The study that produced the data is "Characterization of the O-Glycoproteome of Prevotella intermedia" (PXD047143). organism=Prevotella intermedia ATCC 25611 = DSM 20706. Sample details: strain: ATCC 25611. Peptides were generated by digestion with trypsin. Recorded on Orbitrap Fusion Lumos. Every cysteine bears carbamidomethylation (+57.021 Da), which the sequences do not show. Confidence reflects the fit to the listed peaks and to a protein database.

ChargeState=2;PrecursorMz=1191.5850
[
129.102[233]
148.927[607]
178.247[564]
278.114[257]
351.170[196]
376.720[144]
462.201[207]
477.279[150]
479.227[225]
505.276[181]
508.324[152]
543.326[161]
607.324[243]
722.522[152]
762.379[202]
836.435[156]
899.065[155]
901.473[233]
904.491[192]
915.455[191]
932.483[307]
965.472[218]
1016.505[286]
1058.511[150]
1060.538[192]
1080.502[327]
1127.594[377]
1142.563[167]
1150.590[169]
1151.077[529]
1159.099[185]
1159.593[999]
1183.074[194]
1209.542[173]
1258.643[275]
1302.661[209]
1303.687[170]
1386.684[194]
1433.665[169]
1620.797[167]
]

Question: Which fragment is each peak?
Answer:
- y3 +M(+15.99)GK, 351.170
- y4 +Q, 479.227
- y5 +K, 607.324
- y7 +TQ, 836.435
- y8 +E, 965.472
- y9 +N(+0.98), 1080.502
- y10 +E, 1209.542
- y14, 1620.797
- b4, 505.276
- b6 +EQ, 762.379
- b8 +GI, 932.483
- b9 +Q, 1060.538
- b11 +LE, 1302.661
- b17++, 1016.505
- y1-H2O, 129.102
- y4-NH3, 462.201
- y5-CH4SO, 543.326
- y8-CH4SO, 901.473
- y12-CH4SO, 1386.684
- y12-NH3, 1433.665
- b8-NH3, 915.455
- a4, 477.279
- a8, 904.491
- precursor-CH4SO++, 1159.593
- precursor-NH3++, 1183.074

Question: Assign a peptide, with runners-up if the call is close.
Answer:
- KVNYEQGIQLEN(+0.98)ETQKQM(+15.99)GK 99%

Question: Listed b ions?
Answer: b4, b6, b8, b9, b11 and b17.

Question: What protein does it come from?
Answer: Uncharacterized protein (CLI71_10695, A0A246ESV2), residues 68 to 87; the same sequence is also encoded elsewhere (other genes: 6).